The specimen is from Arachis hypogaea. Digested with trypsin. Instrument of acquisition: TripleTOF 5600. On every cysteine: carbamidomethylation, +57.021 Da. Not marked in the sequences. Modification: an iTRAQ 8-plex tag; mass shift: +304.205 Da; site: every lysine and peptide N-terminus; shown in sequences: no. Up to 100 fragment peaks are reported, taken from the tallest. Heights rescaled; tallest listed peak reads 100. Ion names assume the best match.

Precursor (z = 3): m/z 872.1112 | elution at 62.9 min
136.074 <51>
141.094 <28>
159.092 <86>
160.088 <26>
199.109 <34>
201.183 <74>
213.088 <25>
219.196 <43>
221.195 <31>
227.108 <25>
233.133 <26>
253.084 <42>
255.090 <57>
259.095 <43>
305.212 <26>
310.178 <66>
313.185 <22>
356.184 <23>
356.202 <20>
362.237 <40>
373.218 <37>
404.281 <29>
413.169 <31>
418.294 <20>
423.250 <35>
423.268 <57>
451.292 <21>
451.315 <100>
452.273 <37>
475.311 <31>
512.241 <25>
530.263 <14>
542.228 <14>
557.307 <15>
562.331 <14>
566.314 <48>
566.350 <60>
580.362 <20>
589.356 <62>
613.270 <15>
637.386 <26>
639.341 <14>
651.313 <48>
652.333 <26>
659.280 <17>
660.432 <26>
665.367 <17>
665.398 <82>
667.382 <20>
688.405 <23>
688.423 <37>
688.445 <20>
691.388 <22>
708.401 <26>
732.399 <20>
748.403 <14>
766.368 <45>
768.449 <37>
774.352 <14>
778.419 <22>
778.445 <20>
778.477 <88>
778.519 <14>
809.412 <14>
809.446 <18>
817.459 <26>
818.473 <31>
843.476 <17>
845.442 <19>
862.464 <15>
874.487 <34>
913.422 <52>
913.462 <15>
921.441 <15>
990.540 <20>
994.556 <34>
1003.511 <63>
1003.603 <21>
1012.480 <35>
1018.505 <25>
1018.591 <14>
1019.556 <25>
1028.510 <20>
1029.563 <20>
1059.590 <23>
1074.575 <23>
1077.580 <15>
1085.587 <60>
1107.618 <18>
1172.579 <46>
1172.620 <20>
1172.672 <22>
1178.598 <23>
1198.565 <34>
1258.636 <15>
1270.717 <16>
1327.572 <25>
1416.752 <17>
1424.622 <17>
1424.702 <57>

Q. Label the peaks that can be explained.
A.
778.477: b4+
159.092: imm W
665.398: b3+
913.422: y7+
651.313: y5+
566.314: b2+
766.368: y6+
373.218: y3+
452.273: b1+
1012.480: y8+
1198.565: y9+
305.212: intact tag
637.386: a3+
356.184: y3-NH3+
1059.590: b7-H2O+
1172.672: b8-H2O+
990.540: b6+
1416.752: b10+
1270.717: b9-NH3+
1077.580: b7+

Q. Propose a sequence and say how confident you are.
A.
* FNVIPDSIPEWVFDFMPTR (firm, 99%)
Likely co-fragmented peptide: GLNVEGEADSWDFGVGAGFYLNATQEK, charge 4, m/z 871.44; its peaks: y1+ 451.315, b3+ 589.356, b4+ 688.423, b6+ 874.487, y7+ 1107.618